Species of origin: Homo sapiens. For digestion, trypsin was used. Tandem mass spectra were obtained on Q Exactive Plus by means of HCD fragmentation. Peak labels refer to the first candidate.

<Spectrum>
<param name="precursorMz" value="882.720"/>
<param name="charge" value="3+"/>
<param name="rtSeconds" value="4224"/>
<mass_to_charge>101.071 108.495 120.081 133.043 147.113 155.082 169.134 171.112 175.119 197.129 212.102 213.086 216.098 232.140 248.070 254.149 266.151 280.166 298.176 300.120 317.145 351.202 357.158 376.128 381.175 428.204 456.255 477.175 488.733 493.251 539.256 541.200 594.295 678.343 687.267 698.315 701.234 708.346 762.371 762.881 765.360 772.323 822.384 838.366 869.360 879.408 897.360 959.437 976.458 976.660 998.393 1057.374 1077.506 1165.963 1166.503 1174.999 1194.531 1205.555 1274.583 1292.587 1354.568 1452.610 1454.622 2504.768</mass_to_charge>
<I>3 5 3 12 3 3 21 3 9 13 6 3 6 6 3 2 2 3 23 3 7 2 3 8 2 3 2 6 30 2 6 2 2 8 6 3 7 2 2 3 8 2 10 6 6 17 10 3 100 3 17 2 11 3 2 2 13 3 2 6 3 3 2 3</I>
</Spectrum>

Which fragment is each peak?
976.458 = y10, 488.733 = y10²⁺, 298.176 = b3, 169.134 = a2, 998.393 = b9, 879.408 = y9, 1194.531 = b11, 197.129 = b2, 133.043 = immonium C(cam), 1077.506 = y11, 822.384 = y8, 175.119 = y1, 765.360 = y7, 678.343 = b7, 376.128 = C(+57.02)SQ internal, 701.234 = PPGEC(+57.02)C(+57.02) internal, 317.145 = SQT internal, 232.140 = y2, 477.175 = C(+57.02)SQT internal, 539.256 = y11²⁺, 838.366 = b8, 1292.587 = y13, 212.102 = PGG internal, 216.098 = SQ internal, 120.081 = immonium F, 1452.610 = y14, 959.437 = y10-NH3, 280.166 = b3-H2O, 1205.555 = y12, 248.070 = C(+57.02)S internal, 357.158 = C(+57.02)PV internal, 101.071 = immonium Q, 1354.568 = b12, 155.082 = PG internal, 594.295 = y5, 381.175 = PPGE internal, 1274.583 = y13-H2O, 493.251 = y4, 1174.999 = y22²⁺, 708.346 = y6

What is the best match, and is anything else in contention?
PVTPPGEC(+57.02)C(+57.02)PVC(+57.02)SQTPGGGNTNFGR
Match confidence: 0.99
Close rivals: none

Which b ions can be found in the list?
b2, b3, b7, b8, b9, b11 and b12.